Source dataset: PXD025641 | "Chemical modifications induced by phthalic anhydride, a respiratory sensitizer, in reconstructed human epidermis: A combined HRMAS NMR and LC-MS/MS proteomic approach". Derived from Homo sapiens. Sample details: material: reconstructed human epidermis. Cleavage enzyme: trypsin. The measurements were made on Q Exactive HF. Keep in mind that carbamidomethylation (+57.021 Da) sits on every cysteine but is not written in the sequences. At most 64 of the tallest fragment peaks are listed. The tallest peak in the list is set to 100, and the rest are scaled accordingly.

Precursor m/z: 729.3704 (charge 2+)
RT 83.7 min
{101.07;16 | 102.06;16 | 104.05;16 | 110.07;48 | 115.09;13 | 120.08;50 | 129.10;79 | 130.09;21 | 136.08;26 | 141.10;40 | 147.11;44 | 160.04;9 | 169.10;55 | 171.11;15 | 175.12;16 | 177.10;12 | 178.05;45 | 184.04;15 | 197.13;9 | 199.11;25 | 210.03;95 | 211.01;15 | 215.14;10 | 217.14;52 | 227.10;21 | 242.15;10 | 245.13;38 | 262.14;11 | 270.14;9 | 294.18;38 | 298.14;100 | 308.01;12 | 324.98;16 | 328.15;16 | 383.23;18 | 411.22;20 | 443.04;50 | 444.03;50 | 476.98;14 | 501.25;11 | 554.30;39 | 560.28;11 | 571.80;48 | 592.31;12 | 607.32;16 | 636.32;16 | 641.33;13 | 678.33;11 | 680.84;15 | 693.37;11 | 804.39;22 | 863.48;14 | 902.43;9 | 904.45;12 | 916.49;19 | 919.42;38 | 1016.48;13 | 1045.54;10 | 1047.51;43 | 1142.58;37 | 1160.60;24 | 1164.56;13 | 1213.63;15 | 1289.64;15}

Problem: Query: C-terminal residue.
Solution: K, that is, lysine.

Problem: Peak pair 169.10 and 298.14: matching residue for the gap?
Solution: It works out to 129.04, which fits glutamate (E) (residue mass 129.04).

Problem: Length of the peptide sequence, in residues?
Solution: 12 residues.

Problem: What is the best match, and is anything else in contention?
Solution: {"PAEIKDYSPYFK": "almost certain"}

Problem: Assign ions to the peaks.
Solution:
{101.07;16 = unknown | 102.06;16 = imm. E | 104.05;16 = unknown | 110.07;48 = unknown | 115.09;13 = unknown | 120.08;50 = imm. F | 129.10;79 = y1-H2O | 130.09;21 = y1-NH3 | 136.08;26 = imm. Y | 141.10;40 = a2 | 147.11;44 = y1 | 160.04;9 = unknown | 169.10;55 = b2 | 171.11;15 = unknown | 175.12;16 = unknown | 177.10;12 = unknown | 178.05;45 = unknown | 184.04;15 = unknown | 197.13;9 = unknown | 199.11;25 = unknown | 210.03;95 = unknown | 211.01;15 = unknown | 215.14;10 = unknown | 217.14;52 = unknown | 227.10;21 = unknown | 242.15;10 = unknown | 245.13;38 = unknown | 262.14;11 = unknown | 270.14;9 = a3 | 294.18;38 = y2 | 298.14;100 = b3 | 308.01;12 = unknown | 324.98;16 = unknown | 328.15;16 = unknown | 383.23;18 = a4 | 411.22;20 = b4 | 443.04;50 = unknown | 444.03;50 = unknown | 476.98;14 = unknown | 501.25;11 = b9++ | 554.30;39 = y4 | 560.28;11 = unknown | 571.80;48 = y9-H2O++ | 592.31;12 = unknown | 607.32;16 = unknown | 636.32;16 = unknown | 641.33;13 = y5 | 678.33;11 = unknown | 680.84;15 = y11++ | 693.37;11 = unknown | 804.39;22 = y6 | 863.48;14 = unknown | 902.43;9 = unknown | 904.45;12 = b8 | 916.49;19 = unknown | 919.42;38 = y7 | 1016.48;13 = unknown | 1045.54;10 = unknown | 1047.51;43 = y8 | 1142.58;37 = y9-H2O | 1160.60;24 = y9 | 1164.56;13 = b10 | 1213.63;15 = unknown | 1289.64;15 = y10}

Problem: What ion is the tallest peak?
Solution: m/z 298.14 corresponds to b3, i.e. the first 3 residues (PAE), charge 1+.

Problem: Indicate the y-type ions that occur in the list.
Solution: y1, y2, y4, y5, y6, y7, y8, y9, y10 and y11.